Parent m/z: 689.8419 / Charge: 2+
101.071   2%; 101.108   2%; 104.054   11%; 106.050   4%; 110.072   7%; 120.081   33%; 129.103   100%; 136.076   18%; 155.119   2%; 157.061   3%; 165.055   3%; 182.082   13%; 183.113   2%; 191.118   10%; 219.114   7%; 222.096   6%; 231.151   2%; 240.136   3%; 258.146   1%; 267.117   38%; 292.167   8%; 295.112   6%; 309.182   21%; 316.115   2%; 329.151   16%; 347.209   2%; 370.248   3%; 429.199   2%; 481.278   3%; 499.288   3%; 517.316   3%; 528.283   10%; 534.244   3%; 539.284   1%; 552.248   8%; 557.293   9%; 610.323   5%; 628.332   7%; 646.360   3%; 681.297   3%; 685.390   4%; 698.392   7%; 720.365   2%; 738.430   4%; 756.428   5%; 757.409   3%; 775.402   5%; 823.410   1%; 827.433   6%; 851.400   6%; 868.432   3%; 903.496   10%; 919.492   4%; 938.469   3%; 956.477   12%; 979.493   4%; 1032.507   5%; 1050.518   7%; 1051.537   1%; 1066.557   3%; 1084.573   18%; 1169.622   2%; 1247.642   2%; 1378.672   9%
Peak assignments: immonium K = 101.11, immonium M = 104.05, immonium F = 120.08, immonium Y = 136.08, y1 = 182.08, internal-AF-CO = 191.12, internal-AF = 219.11, internal-KE-H2O = 240.14, internal-KE = 258.15, a2 = 267.12, internal-YK = 292.17, b2 = 295.11, internal-EEG = 316.12, y2 = 329.15, internal-KAF = 347.21, internal-GLKA = 370.25, internal-EEGL = 429.20, y4 = 528.28, b4-H2O = 534.24, b4 = 552.25, b5 = 681.30, y6 = 698.39, a7 = 823.41, y7 = 827.43, b7 = 851.40, y8-H2O = 938.47, y8 = 956.48, b8 = 979.49, y9-H2O = 1066.56, y9 = 1084.57, y10 = 1247.64, parent = 1378.67
Sequence: MYKEEGLKAFY (firm)
Modified residues: none
Chemical formula: C65H95N13O18S
Precursor mass error: +3.9 ppm
Bonds covered: 9 of 10
Measured neutral mass: 1377.669 Da

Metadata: The sample comes from Homo sapiens. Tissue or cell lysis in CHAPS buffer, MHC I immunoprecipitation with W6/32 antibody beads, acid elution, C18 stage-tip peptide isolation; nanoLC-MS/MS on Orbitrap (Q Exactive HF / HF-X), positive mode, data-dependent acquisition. Sample details: extract: MHC class I immunoprecipitated peptides. The peptides were not produced by a protease digestion step.